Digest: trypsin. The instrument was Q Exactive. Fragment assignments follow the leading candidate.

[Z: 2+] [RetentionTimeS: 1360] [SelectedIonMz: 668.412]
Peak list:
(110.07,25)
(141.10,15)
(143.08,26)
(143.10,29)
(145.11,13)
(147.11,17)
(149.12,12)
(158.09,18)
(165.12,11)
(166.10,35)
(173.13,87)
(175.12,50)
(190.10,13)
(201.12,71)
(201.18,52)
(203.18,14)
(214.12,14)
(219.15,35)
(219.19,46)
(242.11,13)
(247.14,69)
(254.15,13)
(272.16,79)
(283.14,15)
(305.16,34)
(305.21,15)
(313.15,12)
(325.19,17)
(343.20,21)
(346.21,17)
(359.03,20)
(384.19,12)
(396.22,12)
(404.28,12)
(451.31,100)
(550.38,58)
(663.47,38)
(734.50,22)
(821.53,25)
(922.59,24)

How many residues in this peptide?
11 residues in total.

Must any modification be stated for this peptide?
Yes, it bears an iTRAQ 8-plex tag on K11.

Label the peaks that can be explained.
451.31 is y1, 173.13 is a2, 272.16 is b3, 201.12 is b2, 550.38 is y2, 663.47 is y3, 143.08 is AA internal, 821.53 is y5, 922.59 is y6, 734.50 is y4, 343.20 is b4, 325.19 is b4-H2O, 305.21 is intact tag, 214.12 is AAA internal, 254.15 is b3-H2O, 396.22 is b5-H2O

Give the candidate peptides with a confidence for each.
  SIAAATSALVK(+304.21)	confident, 99%

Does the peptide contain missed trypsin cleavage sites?
No site was missed.